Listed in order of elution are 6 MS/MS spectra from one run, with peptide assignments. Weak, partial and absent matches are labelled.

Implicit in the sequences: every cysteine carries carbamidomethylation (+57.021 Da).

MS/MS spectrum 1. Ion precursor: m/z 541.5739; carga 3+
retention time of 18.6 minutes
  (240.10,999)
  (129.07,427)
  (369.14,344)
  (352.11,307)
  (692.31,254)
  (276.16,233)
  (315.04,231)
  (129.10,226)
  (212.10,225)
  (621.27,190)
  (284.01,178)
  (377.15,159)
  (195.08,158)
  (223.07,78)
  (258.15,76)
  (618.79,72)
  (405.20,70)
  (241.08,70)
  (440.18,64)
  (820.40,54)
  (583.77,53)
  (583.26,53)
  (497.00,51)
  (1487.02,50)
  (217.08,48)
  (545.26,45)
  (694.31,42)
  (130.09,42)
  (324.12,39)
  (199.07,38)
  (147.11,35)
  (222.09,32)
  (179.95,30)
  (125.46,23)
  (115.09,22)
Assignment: EQEASEEKASEEEK
Assignment confidence: 99%
Annotated peaks:
mz,ion
147.11,y1
276.16,y2
405.20,y3
621.27,y5
692.31,y6
820.40,y7
583.26,y10++
618.79,y11++
129.10,y1-H2O
130.09,y1-NH3
258.15,y2-H2O
240.10,b2-H2O
241.08,b2-NH3
369.14,b3-H2O
440.18,b4-H2O
199.07,internal SE-H2O
217.08,internal SE
583.77,y10++ M+1

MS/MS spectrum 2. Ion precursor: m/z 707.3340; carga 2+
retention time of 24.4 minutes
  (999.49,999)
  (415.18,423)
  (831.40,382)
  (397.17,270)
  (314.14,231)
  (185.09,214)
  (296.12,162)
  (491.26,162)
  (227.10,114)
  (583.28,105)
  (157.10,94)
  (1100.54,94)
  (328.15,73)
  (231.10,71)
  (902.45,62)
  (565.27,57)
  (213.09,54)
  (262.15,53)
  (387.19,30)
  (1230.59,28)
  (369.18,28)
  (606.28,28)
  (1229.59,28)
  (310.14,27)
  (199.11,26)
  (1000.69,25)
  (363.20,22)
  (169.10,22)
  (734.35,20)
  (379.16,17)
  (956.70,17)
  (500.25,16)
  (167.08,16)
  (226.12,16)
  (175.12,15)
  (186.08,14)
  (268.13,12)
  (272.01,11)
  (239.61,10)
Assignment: SPETPAPQN(deam)QTSR
Assignment confidence: 95%
Annotated peaks:
mz,ion
175.12,y1
262.15,y2
363.20,y3
491.26,y4
606.28,y5
734.35,y6
831.40,y7
902.45,y8
999.49,y9
500.25,y9++
1100.54,y10
1229.59,y11
185.09,b2
314.14,b3
415.18,b4
583.28,b6
167.08,b2-H2O
296.12,b3-H2O
397.17,b4-H2O
565.27,b6-H2O
157.10,a2
387.19,a4
169.10,internal PA
199.11,internal TP
213.09,internal ET-H2O
226.12,internal PQ
227.10,internal PE
231.10,internal ET
310.14,internal PET-H2O
328.15,internal PET
1230.59,y11 M+1

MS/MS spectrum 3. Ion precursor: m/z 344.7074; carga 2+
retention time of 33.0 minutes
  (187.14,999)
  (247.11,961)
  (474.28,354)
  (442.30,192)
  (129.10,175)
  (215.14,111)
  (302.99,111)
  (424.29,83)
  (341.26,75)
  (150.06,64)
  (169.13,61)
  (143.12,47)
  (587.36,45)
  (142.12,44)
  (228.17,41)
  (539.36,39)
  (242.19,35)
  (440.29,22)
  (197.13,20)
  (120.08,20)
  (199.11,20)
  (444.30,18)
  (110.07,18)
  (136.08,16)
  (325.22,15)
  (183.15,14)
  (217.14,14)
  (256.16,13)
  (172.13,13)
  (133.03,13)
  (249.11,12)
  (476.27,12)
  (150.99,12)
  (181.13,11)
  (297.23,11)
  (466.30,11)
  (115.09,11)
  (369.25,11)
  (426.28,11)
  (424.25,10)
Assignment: TIKVPM
Assignment confidence: 60%
Not ruled out: TLKVPM - 20%
Annotated peaks (first sequence):
mz,ion
150.06,y1
247.11,y2
474.28,y4
587.36,y5
215.14,b2
442.30,b4
539.36,b5
197.13,b2-H2O
325.22,b3-H2O
424.29,b4-H2O
187.14,a2
228.17,internal KV
242.19,internal IK
341.26,internal IKV

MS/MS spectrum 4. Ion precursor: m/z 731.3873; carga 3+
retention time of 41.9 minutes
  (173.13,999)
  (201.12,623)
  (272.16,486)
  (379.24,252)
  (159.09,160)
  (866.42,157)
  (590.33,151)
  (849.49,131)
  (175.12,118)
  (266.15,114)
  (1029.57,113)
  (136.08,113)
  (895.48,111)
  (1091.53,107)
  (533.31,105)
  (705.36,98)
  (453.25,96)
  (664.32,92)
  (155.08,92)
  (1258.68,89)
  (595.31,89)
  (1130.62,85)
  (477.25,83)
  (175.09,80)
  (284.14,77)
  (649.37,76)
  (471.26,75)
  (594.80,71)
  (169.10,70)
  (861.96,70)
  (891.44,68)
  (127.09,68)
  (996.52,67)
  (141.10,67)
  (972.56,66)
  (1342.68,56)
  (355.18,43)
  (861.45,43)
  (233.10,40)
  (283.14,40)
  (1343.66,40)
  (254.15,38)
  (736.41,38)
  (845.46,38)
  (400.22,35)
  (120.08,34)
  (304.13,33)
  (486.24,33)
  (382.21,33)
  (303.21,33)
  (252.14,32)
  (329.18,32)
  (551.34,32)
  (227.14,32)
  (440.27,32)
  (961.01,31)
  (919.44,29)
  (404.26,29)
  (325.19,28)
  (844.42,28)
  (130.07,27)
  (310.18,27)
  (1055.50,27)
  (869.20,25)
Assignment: SLAMTGLM(ox)LGATGPTETQIKR
Assignment confidence: 90%
Annotated peaks:
mz,ion
175.12,y1
303.21,y2
972.56,y8
1029.57,y9
1130.62,y10
1258.68,y12
895.48,y17++
961.01,y18++
996.52,y19++
201.12,b2
272.16,b3
254.15,b3-H2O
486.24,b5-H2O
173.13,a2
127.09,internal GP-CO
155.08,internal GP
233.10,internal MT
304.13,internal AMT

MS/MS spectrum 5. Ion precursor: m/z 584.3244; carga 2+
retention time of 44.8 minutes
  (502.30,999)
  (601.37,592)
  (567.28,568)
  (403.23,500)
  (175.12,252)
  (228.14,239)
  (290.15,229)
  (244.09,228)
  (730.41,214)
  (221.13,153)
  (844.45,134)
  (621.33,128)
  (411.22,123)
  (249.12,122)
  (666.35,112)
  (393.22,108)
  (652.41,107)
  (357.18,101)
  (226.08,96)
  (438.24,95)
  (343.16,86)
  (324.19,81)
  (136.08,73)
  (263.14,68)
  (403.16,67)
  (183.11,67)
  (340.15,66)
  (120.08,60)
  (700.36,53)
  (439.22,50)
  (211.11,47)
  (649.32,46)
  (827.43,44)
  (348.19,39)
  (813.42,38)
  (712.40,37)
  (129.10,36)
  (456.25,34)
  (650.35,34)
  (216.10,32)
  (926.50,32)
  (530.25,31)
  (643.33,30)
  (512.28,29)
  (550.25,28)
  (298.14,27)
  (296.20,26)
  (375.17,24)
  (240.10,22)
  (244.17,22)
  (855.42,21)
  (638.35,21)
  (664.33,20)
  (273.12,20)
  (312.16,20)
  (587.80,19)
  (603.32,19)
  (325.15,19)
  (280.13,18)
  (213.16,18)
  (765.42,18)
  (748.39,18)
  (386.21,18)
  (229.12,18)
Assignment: (pyro)-QVLNEVVIDR
Assignment confidence: 99%
Annotated peaks:
mz,ion
175.12,y1
290.15,y2
403.23,y3
502.30,y4
601.37,y5
730.41,y6
844.45,y7
211.11,b2
324.19,b3
438.24,b4
567.28,b5
666.35,b6
765.42,b7
273.12,y2-NH3
386.21,y3-NH3
712.40,y6-H2O
827.43,y7-NH3
550.25,b5-NH3
649.32,b6-NH3
748.39,b7-NH3
183.11,a2
296.20,a3
638.35,a6
213.16,internal VL
216.10,internal NE-CO
226.08,internal NE-H2O
228.14,internal LN
229.12,internal EV
244.09,internal NE
325.15,internal NEV-H2O
343.16,internal NEV
357.18,internal LNE
456.25,internal VLNE

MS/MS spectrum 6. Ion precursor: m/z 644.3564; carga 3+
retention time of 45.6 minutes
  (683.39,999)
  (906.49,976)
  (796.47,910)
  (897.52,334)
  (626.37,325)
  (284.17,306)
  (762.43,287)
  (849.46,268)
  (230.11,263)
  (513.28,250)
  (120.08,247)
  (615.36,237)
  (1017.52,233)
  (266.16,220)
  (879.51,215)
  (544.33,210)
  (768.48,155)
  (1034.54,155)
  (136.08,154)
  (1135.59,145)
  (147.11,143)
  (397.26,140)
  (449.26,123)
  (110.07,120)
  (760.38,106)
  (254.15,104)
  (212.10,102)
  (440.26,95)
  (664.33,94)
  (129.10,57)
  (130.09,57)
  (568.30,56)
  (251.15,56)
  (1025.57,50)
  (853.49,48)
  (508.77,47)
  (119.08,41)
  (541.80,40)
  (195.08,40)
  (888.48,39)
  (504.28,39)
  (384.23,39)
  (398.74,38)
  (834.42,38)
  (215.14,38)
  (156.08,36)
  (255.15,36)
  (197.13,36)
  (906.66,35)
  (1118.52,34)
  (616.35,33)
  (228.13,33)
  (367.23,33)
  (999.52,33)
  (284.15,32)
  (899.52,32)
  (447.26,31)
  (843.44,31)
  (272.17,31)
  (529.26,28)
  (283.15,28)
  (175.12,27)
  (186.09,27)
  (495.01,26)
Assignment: RNLELGLTQGSFAFIHK
Assignment confidence: 99%
Annotated peaks:
mz,ion
147.11,y1
284.17,y2
397.26,y3
544.33,y4
615.36,y5
762.43,y6
849.46,y7
906.49,y8
1034.54,y9
1135.59,y10
568.30,y10++
384.23,b3
513.28,b4
626.37,b5
683.39,b6
796.47,b7
398.74,b7++
897.52,b8
449.26,b8++
1025.57,b9
541.80,b10++
129.10,y1-H2O
130.09,y1-NH3
266.16,y2-H2O
888.48,y8-H2O
1017.52,y9-NH3
508.77,y9-H2O++
879.51,b8-H2O
440.26,b8-H2O++
504.28,b9-H2O++
768.48,a7
186.09,internal QG
197.13,internal LT-H2O
212.10,internal TQ-H2O
215.14,internal LT
228.13,internal NL
230.11,internal TQ
251.15,internal IH
110.07,imm. H
120.08,imm. F

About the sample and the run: Species sampled: Homo sapiens. The peptide ions were fragmented by HCD.